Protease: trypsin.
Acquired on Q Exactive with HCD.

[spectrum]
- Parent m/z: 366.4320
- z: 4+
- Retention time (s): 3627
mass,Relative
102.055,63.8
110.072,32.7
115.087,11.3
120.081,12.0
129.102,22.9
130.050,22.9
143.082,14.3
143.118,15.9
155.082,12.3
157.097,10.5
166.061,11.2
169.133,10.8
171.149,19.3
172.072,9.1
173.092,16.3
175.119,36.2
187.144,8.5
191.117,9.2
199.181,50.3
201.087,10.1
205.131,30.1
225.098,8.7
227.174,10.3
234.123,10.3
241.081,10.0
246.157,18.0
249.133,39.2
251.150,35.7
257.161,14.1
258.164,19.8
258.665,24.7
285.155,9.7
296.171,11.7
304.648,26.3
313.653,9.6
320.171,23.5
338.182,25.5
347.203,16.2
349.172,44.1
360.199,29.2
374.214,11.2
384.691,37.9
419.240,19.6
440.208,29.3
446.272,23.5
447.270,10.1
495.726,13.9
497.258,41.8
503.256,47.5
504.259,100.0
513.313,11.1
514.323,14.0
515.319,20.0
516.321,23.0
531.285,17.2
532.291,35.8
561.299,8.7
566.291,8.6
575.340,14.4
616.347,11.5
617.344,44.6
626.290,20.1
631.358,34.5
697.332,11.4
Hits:
* LHSVEEAAEHNAR | 0.99
Modifications: none
Molecular formula: C60H95N21O22
Precursor mass error: +1.9 ppm
Specificity: one end was not made by the enzyme
Stretches of unproven order: L1-H2, V4-E5
Ions assigned: 175.119 -> y1, 246.157 -> y2, 360.199 -> y3, 497.258 -> y4, 249.133 -> y4++, 313.653 -> y5++, 697.332 -> y6, 349.172 -> y6++, 384.691 -> y7++, 251.150 -> b2, 338.182 -> b3, 566.291 -> b5, 304.648 -> y5-H2O++, 440.208 -> y8-H2O++, 320.171 -> b3-H2O, 419.240 -> b4-H2O, 102.055 -> immonium E, 110.072 -> immonium H